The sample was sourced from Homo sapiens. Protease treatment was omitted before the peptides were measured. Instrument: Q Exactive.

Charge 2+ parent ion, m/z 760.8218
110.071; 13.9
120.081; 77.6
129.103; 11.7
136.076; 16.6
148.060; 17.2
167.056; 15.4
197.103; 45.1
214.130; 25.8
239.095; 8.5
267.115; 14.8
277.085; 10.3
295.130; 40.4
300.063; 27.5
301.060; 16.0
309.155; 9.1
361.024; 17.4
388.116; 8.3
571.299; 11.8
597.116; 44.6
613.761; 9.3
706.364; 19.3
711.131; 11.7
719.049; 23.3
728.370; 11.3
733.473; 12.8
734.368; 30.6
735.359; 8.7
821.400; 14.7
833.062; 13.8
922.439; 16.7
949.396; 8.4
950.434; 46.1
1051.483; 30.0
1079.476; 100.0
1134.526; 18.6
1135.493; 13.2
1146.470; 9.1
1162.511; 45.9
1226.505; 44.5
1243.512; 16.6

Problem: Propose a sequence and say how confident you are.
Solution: GRPPYYSEEM(ox)FE
Posterior probability: 0.99

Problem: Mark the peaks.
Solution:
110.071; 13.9 ?
120.081; 77.6 F immonium
129.103; 11.7 ?
136.076; 16.6 Y immonium
148.060; 17.2 y1
167.056; 15.4 ?
197.103; 45.1 b2-17
214.130; 25.8 b2
239.095; 8.5 ?
267.115; 14.8 ?
277.085; 10.3 int EM(ox)
295.130; 40.4 y2
300.063; 27.5 ?
301.060; 16.0 ?
309.155; 9.1 ?
361.024; 17.4 ?
388.116; 8.3 ?
571.299; 11.8 b5
597.116; 44.6 ?
613.761; 9.3 b10^2
706.364; 19.3 a6
711.131; 11.7 ?
719.049; 23.3 ?
728.370; 11.3 ?
733.473; 12.8 ?
734.368; 30.6 b6
735.359; 8.7 ?
821.400; 14.7 b7
833.062; 13.8 ?
922.439; 16.7 a8
949.396; 8.4 ?
950.434; 46.1 b8
1051.483; 30.0 a9
1079.476; 100.0 b9
1134.526; 18.6 ?
1135.493; 13.2 ?
1146.470; 9.1 y9-64
1162.511; 45.9 b10-64
1226.505; 44.5 b10
1243.512; 16.6 y10-64

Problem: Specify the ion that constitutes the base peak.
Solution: The ion b9 accounts for m/z 1079.476: the first 9 residues (GRPPYYSEE), charge 1+.

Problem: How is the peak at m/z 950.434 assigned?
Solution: m/z 950.434 = b8; the first 8 residues (GRPPYYSE), charge 1+.

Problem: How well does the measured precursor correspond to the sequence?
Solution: Theory gives m/z 760.8217; the error is then +0.1 ppm.